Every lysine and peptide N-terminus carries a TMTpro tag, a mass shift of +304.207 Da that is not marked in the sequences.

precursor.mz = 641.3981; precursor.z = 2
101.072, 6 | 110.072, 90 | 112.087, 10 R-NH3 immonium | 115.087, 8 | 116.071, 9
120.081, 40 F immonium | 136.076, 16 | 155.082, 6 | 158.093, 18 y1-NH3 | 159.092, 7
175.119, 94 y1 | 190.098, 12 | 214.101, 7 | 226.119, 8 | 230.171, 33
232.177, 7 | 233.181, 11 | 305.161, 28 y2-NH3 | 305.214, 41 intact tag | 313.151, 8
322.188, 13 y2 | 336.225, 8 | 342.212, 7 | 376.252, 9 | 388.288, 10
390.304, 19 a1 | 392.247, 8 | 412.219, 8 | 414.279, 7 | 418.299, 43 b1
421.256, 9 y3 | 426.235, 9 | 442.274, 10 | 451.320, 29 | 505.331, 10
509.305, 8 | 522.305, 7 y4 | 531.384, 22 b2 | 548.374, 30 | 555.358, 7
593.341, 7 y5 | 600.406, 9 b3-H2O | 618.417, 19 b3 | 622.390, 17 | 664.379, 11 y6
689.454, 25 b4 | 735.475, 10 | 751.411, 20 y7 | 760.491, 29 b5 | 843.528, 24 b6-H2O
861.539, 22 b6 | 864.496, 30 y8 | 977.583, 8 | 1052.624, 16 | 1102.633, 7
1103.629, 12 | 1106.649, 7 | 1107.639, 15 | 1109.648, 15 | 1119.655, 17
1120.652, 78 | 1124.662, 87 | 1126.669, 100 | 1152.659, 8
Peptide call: LLSAATVFR (confidence 0.99)
PTMs: only the fixed ones
Molecular formula: C53[13C]7H101N13[15N]2O15
Calculated mass: 1280.7777 Da
Precursor mass error: +3.1 ppm
Bonds covered: 8 of 8
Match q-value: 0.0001
Protein match: E3 ubiquitin-protein ligase RNF213 (Rnf213, E9Q555)
Taxon: Mus musculus
Neutral mass: 1280.782 Da
Order taken from the database: none

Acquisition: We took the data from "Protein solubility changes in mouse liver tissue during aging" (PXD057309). Species sampled: Mus musculus. The sample: run type: fraction series; material: liver; fraction: 15. Cleavage enzyme: trypsin. Peptides were fragmented with HCD and the spectra were recorded on Orbitrap Exploris 480.